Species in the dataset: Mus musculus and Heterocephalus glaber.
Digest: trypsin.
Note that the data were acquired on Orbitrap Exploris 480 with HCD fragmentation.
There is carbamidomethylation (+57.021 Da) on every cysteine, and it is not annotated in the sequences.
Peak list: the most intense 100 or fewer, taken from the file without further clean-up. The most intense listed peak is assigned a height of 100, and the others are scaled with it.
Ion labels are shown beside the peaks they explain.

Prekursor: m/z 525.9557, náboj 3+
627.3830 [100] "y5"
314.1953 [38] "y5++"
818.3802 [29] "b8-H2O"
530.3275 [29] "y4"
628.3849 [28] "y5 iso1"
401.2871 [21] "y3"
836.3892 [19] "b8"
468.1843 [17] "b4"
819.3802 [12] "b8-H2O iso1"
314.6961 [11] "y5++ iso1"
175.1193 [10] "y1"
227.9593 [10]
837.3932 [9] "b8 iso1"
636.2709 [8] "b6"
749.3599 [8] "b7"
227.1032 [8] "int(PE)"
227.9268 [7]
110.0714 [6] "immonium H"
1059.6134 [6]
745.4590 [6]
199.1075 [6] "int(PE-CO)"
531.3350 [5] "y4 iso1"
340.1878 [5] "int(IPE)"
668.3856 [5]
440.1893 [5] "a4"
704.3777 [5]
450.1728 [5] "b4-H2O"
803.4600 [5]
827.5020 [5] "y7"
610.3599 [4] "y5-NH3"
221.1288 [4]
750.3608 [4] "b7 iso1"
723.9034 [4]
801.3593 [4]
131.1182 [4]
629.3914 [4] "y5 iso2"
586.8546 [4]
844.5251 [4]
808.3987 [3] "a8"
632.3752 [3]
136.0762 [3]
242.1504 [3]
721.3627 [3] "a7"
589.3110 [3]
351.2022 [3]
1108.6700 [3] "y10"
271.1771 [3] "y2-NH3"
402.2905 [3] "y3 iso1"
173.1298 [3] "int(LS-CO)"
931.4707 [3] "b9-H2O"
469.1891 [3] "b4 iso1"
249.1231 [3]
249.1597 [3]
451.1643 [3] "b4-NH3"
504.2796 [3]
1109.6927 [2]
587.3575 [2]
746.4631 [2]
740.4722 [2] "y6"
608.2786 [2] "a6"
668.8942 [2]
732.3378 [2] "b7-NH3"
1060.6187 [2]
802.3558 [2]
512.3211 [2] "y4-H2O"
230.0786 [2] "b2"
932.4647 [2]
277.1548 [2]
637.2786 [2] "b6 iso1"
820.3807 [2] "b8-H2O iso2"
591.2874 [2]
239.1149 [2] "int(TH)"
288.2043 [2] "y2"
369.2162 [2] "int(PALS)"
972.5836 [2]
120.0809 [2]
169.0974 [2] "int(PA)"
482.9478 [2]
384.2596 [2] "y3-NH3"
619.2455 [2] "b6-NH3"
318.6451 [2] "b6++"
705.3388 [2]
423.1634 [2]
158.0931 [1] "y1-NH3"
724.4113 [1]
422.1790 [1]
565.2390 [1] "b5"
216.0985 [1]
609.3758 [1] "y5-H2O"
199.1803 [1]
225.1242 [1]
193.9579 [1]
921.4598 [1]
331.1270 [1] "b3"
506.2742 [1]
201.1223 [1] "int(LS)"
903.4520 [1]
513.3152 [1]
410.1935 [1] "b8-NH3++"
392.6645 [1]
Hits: {"NDTHPALSIPELIR": "confident, 99%"}
Formula: C69H114N20O22; Monoisotopic mass: 1574.8417 Da; Precursor mass error: +2.3 ppm; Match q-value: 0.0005; Precursor neutral mass: 1574.845 Da; Termini: one end was not made by the enzyme; Order not shown by the fragments: N1-D2